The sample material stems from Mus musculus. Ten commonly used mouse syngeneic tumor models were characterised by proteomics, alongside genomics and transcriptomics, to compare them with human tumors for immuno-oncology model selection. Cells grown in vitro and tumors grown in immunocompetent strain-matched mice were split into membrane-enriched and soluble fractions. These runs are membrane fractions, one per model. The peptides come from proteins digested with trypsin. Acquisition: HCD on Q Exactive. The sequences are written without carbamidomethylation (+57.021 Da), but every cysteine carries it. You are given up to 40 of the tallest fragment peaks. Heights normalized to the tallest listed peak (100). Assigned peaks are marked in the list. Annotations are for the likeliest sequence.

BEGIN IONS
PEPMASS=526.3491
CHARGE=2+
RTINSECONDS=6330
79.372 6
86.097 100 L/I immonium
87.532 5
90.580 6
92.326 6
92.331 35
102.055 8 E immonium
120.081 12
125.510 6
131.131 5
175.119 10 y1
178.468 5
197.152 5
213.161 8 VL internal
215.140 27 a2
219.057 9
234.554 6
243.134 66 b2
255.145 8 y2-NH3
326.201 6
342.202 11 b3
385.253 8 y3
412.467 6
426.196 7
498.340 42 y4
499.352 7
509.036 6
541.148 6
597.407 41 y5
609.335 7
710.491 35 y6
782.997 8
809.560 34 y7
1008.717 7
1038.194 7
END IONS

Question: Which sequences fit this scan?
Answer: IEVLVLLPR (prob. 99%)